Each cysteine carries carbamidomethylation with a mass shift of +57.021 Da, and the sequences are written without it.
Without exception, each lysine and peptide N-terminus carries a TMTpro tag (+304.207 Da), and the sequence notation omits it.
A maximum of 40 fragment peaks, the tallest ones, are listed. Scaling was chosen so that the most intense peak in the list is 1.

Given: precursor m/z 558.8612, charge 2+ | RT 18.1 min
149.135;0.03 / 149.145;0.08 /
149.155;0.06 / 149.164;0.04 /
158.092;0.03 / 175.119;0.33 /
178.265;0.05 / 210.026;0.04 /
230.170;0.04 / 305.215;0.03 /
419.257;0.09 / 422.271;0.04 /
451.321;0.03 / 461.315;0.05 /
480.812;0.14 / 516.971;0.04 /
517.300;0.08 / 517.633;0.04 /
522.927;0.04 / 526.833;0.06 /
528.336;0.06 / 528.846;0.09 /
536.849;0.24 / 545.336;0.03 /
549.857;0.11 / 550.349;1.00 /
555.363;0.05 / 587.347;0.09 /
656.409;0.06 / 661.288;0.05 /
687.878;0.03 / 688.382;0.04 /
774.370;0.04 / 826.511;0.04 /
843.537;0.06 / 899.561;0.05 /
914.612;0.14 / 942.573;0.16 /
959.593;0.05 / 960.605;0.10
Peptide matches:
* RTPIAVR - fairly high, 95%
Elemental formula: C43[13C]7H90N14[15N]2O12
Precursor mass error: -1.9 ppm
Bond coverage: 4 of 6
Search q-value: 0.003
Observed mass: 1115.708 Da
Assigned peaks:
149.135;0.03 unknown / 149.145;0.08 unknown /
149.155;0.06 unknown / 149.164;0.04 unknown /
158.092;0.03 y1-17 / 175.119;0.33 y1 /
178.265;0.05 unknown / 210.026;0.04 unknown /
230.170;0.04 unknown / 305.215;0.03 tag ion /
419.257;0.09 unknown / 422.271;0.04 b5^2 /
451.321;0.03 unknown / 461.315;0.05 b1 /
480.812;0.14 unknown / 516.971;0.04 unknown /
517.300;0.08 unknown / 517.633;0.04 unknown /
522.927;0.04 unknown / 526.833;0.06 unknown /
528.336;0.06 unknown / 528.846;0.09 unknown /
536.849;0.24 unknown / 545.336;0.03 b2-17 /
549.857;0.11 precursor-18^2 / 550.349;1.00 precursor-17^2 /
555.363;0.05 y5 / 587.347;0.09 unknown /
656.409;0.06 y6 / 661.288;0.05 unknown /
687.878;0.03 unknown / 688.382;0.04 unknown /
774.370;0.04 unknown / 826.511;0.04 b5-17 /
843.537;0.06 b5 / 899.561;0.05 unknown /
914.612;0.14 unknown / 942.573;0.16 unknown /
959.593;0.05 unknown / 960.605;0.10 unknown

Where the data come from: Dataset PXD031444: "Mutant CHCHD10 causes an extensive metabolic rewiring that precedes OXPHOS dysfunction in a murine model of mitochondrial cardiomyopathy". Sample organism: Mus musculus. Sample details: material: heart. Protein digestion was performed with trypsin. Instrument: Orbitrap Fusion Lumos (fragmentation by HCD).